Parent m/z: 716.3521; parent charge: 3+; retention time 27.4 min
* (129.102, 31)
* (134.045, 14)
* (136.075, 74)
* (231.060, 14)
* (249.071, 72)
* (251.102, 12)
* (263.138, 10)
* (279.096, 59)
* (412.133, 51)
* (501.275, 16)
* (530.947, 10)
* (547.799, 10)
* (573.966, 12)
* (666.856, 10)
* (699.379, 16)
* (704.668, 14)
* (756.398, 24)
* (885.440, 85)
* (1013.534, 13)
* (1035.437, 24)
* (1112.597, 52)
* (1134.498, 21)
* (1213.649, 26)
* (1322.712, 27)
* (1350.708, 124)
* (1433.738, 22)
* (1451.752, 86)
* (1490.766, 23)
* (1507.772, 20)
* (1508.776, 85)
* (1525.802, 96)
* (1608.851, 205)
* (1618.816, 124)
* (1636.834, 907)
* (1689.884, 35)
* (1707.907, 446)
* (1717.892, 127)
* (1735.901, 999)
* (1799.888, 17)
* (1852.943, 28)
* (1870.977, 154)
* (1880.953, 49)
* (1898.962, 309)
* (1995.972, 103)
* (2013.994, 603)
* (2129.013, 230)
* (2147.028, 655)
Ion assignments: 134.045 y1, 249.071 y2, 412.133 y3, 1035.437 y9, 1134.498 y10, 501.275 b5, 699.379 b7, 756.398 b8, 885.440 b9, 1013.534 b10, 1112.597 b11, 1213.649 b12, 1350.708 b13, 1451.752 b14, 1508.776 b15, 1636.834 b16, 1735.901 b17, 1898.962 b18, 2013.994 b19, 231.060 y2-H2O, 547.799 b11-H2O++, 666.856 b13-H2O++, 1433.738 b14-H2O, 1490.766 b15-H2O, 1618.816 b16-H2O, 1717.892 b17-H2O, 1880.953 b18-H2O, 1995.972 b19-H2O, 129.102 a2, 1322.712 a13, 1707.907 a17, 1870.977 a18, 2147.028 p, 251.102 int(YD-CO), 263.138 int(VY), 279.096 int(YD), 136.075 Y immonium
Putative IDs:
1. GVRTSPTGEKVTHTGQVYDD, probability 99%
Modified residues: none | Formula: C90H143N27O34 | Calculated monoisotopic mass: 2146.0291 Da | Precursor error: +2.5 ppm | Matched intensity: 89% | Cleavages seen: 14 of 19 | Organism: Bos taurus | Order not fixed by the main ion series: G1-S5, P6-T7

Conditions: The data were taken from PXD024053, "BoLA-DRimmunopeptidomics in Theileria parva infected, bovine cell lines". Organism: Bos taurus. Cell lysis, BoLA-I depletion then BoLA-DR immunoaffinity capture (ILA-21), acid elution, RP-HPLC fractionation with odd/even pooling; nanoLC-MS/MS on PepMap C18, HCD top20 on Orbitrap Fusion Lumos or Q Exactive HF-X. The analysis was done without digesting the sample with a protease.